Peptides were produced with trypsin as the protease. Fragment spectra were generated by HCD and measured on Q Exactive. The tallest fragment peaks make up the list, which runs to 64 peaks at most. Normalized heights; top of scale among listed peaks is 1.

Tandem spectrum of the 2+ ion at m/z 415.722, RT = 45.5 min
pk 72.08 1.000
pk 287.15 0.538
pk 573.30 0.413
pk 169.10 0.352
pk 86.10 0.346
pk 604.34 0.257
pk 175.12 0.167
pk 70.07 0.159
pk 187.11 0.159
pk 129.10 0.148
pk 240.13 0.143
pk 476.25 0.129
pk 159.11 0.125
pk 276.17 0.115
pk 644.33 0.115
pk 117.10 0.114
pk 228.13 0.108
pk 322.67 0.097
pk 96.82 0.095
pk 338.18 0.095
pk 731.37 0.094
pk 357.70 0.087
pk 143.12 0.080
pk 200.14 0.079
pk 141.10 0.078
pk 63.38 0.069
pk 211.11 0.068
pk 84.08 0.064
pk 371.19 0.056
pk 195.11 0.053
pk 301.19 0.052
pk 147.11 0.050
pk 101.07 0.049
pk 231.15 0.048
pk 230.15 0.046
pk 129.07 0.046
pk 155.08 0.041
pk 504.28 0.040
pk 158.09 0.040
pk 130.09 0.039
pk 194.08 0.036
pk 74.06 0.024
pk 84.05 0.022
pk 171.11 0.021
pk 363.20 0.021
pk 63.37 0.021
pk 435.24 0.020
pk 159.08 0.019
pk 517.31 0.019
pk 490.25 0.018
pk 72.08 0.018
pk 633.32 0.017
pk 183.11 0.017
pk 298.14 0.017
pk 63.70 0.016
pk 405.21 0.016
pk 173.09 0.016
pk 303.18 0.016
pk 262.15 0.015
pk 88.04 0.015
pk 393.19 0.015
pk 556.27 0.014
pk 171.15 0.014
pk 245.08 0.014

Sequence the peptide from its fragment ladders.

Precursor neutral mass is 829.429 Da (m/z 415.722, charge state 2+).

For the y series, read from the C-terminus and start from water plus a proton (19.018):
y1 175.12: +156.10 = R
y2 276.17: +101.05 = T
y3 405.21: +129.04 = E
y4 476.25: +71.04 = A
y5 573.30: +97.05 = P
y6 644.33: +71.03 = A
y7 731.37: +87.04 = S
Taking the last y ion from MH+ leaves 99.07 = V

Peptide match VSAPAETR; calc. mass 829.429 Da.

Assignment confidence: 99%
Explained peaks:
ion	m/z
y1	175.12
y2	276.17
y3	405.21
y4	476.25
y5	573.30
y5++	287.15
y6	644.33
y6++	322.67
y7	731.37
b2	187.11
y1-NH3	158.09
y5-NH3	556.27
b2-H2O	169.10
b3-H2O	240.13
a2	159.11
a3	230.15
int SA	159.08
int PAE	298.14
imm(P)	70.07
imm(V)	72.08
imm(T)	74.06
imm(E-H2O)	84.05